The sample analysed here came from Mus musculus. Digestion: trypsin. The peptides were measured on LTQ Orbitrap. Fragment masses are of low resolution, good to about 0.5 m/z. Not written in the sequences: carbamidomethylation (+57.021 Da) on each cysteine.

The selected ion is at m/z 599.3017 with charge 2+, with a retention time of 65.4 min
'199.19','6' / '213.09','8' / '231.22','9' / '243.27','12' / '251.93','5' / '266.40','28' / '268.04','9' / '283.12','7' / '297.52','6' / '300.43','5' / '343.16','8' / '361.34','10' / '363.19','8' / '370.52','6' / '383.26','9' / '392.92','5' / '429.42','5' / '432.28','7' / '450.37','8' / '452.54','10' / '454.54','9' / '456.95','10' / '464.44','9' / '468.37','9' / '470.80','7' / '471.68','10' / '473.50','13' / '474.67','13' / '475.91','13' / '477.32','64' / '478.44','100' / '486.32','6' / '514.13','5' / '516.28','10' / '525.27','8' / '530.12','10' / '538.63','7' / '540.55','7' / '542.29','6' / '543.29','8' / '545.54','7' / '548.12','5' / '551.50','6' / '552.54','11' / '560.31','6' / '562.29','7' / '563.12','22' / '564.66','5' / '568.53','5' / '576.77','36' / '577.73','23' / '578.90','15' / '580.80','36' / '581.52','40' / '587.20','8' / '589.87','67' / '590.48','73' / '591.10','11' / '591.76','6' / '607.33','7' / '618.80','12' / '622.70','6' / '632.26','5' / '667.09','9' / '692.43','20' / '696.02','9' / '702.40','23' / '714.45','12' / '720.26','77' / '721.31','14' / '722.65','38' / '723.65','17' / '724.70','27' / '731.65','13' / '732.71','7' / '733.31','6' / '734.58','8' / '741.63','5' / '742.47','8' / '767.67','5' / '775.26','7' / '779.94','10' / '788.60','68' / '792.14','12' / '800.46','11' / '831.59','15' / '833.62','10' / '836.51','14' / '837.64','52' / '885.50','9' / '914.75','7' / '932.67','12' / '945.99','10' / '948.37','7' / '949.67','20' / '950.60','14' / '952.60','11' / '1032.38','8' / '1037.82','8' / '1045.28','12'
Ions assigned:
266.40 → y2+
478.44 → y4+
722.65 → y6+
837.64 → y7+
475.91 → y8++
1037.82 → y9+
361.34 → b3+
607.33 → b5+
720.26 → b6+
343.16 → b3-H2O+
702.40 → b6-H2O+
932.67 → b8+ or y8-H2O+
590.48 → prec-H2O++
721.31 → b6+ M+1
723.65 → y6+ M+1
Best hit: CSLDMIPDLK(+6)
Posterior probability: 0.99
Molecular formula: C44[13C]6H86N12O17S2; Calculated monoisotopic mass: 1196.5877 Da; Mass error: +1.0 ppm; Share of listed intensity explained: 31%; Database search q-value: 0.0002; Protein match: Myoferlin (Myof, Q69ZN7); Species: Mus musculus; Observed mass: 1196.589 Da; Stretches of unproven order: P7-D8, L9-K10